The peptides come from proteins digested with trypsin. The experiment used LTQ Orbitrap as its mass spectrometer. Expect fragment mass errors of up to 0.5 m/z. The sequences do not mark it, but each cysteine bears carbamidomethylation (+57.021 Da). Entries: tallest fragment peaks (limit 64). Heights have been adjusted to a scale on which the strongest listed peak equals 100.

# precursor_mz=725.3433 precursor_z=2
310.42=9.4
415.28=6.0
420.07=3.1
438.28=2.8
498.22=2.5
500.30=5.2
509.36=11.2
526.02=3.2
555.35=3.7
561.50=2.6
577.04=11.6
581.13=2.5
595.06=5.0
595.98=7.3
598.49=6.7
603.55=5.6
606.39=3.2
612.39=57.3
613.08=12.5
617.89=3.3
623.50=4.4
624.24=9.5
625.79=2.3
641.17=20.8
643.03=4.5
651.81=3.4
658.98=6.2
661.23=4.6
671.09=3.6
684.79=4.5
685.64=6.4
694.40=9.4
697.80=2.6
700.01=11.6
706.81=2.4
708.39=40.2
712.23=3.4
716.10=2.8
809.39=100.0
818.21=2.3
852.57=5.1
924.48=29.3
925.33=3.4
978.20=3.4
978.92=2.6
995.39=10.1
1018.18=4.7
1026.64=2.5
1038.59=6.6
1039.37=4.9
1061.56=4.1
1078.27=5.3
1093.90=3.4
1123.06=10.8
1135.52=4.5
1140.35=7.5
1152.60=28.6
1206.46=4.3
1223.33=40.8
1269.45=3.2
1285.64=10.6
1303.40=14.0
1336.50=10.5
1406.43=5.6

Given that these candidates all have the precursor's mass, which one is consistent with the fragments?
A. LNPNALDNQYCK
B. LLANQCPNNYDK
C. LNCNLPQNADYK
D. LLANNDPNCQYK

It is D, LLANNDPNCQYK.

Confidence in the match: 99%
What each peak is: 809.39 y6+, 612.39 y10++, 1223.33 y10+, 924.48 y7+, 1152.60 y9+, 641.17 b6+, 1303.40 b11+, 577.04 y9++, 509.36 b5-NH3+, 1285.64 b11-H2O+, 1336.50 y11+, 995.39 b9-NH3+, 624.24 b6-NH3+, 310.42 y2+, 694.40 y5-H2O+, 1140.35 b10+, 598.49 y4+, 1038.59 y8+, 852.57 b8+, 1135.52 y9-NH3+, 1206.46 y10-NH3+, 712.23 y5+, 925.33 y7+ iso1, 438.28 y3+, 498.22 a5+